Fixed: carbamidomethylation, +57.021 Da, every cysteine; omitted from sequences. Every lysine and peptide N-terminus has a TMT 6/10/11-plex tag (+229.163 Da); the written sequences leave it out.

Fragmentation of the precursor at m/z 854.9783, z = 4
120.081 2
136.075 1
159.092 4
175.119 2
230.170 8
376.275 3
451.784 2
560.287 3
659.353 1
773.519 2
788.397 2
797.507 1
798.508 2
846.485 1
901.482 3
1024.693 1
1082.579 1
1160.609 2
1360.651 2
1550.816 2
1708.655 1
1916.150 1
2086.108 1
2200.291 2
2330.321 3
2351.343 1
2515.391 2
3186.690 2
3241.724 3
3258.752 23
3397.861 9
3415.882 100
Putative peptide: SQDVELWEGEVVKELSVEEQIKR [90%]
Mods: only the fixed ones
Formula: C143[13C]12H253N34[15N]3O48
Error: +1.0 ppm
Bonds covered: 9 of 22
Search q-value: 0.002
From protein: LIM domain and actin-binding protein 1 (LIMA1, Q9UHB6)
Order taken from the database: S1-D3, E8-V11, V12-E18, Q20-K22
Peak labels: y1 175.119, y4 773.519, y5++ 451.784, y12 1916.150, y16 2330.321, b3 560.287, b4 659.353, b5 788.397, b6 901.482, immonium W 159.092, whole tag 230.170

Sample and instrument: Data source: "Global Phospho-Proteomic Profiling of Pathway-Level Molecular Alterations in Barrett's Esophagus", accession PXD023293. The sample originates from Homo sapiens. Enzyme: trypsin. Which instrument? Q Exactive HF-X. The peak lists were processed by MaxQuant, which moves fragments of known charge to their 1+ m/z.